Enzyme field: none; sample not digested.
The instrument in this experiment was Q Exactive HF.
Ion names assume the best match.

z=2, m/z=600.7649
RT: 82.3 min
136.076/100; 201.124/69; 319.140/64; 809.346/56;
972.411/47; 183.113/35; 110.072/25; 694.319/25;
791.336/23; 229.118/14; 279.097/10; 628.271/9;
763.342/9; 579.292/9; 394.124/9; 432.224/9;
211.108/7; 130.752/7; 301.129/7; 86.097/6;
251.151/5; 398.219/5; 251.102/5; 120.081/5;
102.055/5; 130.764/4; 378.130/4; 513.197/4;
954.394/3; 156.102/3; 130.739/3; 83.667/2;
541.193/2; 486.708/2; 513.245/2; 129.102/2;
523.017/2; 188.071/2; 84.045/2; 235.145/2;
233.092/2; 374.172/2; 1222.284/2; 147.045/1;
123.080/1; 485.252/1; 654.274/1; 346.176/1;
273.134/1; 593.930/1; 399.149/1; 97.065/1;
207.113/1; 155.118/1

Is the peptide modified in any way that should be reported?
Modifications to report: none.

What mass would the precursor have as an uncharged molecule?
The value is 1199.515 Da, the product of (m/z − 1.00728) and 2.

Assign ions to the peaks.
84.045 [imm. E-H2O]; 86.097 [imm. L/I]; 102.055 [a1+]; 110.072 [imm. H]; 120.081 [imm. F]; 136.076 [imm. Y]; 201.124 [a2+]; 211.108 [b2-H2O+]; 229.118 [b2+]; 251.102 [internal YD-CO]; 251.151 [internal LH]; 279.097 [internal YD]; 301.129 [y2-H2O+]; 319.140 [y2+]; 374.172 [b3-H2O+]; 378.130 [internal DDF]; 394.124 [internal YDD]; 398.219 [internal FLH]; 432.224 [y3+]; 486.708 [y7++]; 513.245 [internal DFLH]; 541.193 [internal YDDF]; 579.292 [y4+]; 694.319 [y5+]; 791.336 [y6-H2O+]; 809.346 [y6+]; 954.394 [y7-H2O+]; 972.411 [y7+]

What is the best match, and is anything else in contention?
{"EVYDDFLHY": "very strong, 99%"}